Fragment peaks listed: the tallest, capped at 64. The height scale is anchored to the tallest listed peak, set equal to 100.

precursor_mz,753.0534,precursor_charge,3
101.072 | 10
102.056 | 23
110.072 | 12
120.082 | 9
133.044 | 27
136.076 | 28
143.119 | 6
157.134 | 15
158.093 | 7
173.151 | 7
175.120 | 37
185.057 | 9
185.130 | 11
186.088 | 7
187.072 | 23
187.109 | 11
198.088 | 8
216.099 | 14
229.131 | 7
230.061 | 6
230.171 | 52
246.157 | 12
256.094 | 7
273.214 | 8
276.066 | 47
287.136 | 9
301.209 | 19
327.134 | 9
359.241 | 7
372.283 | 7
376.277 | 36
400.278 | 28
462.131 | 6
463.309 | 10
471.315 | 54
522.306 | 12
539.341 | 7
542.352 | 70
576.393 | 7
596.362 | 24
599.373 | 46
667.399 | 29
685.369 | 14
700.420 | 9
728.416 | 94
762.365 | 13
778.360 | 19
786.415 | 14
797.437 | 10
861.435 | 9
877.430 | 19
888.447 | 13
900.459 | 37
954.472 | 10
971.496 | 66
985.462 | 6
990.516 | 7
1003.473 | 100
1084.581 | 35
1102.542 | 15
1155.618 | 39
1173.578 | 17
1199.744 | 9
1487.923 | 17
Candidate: (tmt)-AVAAGEC(cam)DVAIANTYYIAR
Confidence in the match: 0.99
Precursor error: -1.2 ppm; Backbone bonds with an ion: 18 of 18; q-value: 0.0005; Organism: Cupriavidus necator; Neutral mass: 2256.138 Da
Fragment ions: imm(E) = 102.06, imm(C(cam)) = 133.04, imm(Y) = 136.08, internal AI-CO = 157.13, y1-NH3 = 158.09, y1 = 175.12, internal AI = 185.13, internal AN = 186.09, internal GE = 187.07, internal NT-H2O = 198.09, internal NT = 216.10, y2-NH3 = 229.13, intact tag = 230.17, y2 = 246.16, a1 = 273.21, internal C(cam)D = 276.07, internal ANT = 287.14, b1 = 301.21, internal YY = 327.13, y3 = 359.24, a2 = 372.28, b2 = 400.28, internal GEC(cam)D = 462.13, b3 = 471.32, y4 = 522.31, b4 = 542.35, b5 = 599.37, y5 = 685.37, a6 = 700.42, b6 = 728.42, y6 = 786.42, b7 = 888.45, y7 = 900.46, y8-NH3 = 954.47, y8 = 971.50, b8-H2O = 985.46, b8 = 1003.47, y9 = 1084.58, b9 = 1102.54, y10 = 1155.62, b10 = 1173.58

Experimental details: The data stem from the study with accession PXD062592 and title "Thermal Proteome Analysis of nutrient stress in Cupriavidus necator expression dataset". Sample origin: Cupriavidus necator H16. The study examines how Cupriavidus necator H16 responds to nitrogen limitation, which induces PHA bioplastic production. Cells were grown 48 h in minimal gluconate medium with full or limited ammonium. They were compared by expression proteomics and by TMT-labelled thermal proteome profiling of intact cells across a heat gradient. The proteins were cleaved with trypsin. Mass spectrometer used: Q Exactive. These are deconvoluted peaks, so an ion of higher charge, the precursor included, can appear at its 1+ m/z.